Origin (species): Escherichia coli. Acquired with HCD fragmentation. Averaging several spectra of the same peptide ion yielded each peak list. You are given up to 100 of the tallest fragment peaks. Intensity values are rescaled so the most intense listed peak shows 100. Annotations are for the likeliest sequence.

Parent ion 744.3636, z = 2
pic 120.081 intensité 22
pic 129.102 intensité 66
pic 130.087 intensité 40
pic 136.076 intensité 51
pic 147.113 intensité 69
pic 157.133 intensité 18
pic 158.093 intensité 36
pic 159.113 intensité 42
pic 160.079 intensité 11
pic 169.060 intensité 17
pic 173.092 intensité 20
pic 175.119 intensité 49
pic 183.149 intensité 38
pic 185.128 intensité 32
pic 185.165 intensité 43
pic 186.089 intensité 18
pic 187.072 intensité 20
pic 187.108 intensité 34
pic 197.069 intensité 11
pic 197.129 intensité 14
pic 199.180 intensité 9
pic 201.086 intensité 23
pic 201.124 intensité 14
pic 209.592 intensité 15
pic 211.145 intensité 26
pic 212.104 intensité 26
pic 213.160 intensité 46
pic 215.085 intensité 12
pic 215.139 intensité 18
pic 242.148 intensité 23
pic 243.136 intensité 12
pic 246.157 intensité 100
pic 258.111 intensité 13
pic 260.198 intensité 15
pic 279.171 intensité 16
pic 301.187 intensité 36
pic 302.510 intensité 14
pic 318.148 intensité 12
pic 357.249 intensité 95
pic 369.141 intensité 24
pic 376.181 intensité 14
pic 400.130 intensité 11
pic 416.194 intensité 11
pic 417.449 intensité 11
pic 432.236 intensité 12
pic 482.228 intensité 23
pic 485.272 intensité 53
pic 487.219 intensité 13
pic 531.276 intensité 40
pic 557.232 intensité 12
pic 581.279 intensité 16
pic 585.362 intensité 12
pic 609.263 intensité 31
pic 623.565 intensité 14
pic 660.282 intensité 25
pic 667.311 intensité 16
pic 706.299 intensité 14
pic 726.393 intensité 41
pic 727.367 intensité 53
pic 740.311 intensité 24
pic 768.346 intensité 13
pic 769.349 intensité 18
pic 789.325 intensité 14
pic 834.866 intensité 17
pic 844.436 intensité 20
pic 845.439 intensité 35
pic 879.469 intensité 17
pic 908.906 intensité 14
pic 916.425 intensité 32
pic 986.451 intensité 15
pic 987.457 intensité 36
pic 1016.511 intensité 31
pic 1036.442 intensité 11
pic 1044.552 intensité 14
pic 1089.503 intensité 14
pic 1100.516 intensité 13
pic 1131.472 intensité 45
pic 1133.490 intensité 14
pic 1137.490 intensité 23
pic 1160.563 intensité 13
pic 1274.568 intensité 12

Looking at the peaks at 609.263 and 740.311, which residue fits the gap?
Peak-to-peak difference 131.048; matches methionine (M), residue mass 131.040.

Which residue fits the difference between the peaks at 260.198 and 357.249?
The distance between the peaks is 97.051, which fits the residue mass of proline (P), 97.053.

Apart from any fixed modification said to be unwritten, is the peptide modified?
None.

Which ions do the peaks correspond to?
129.102 = y(1)-18 | 130.087 = y(1)-17 | 136.076 = immonium Y | 147.113 = y(1) | 201.124 = a(2) | 260.198 = y(2) | 357.249 = y(3) | 557.232 = b(9)-18^2 | 585.362 = y(5) | 609.263 = b(5) | 740.311 = b(6) | 879.469 = y(7) | 1016.511 = y(8) | 1131.472 = b(9)

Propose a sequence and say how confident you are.
IDNEHMYLDPIK
Probability: 99%
Lower-ranked matches: -

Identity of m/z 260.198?
The peak at m/z 260.198 is y(2): the last 2 residues (IK), charge 1+.

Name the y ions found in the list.
y1, y2, y3, y5, y7 and y8.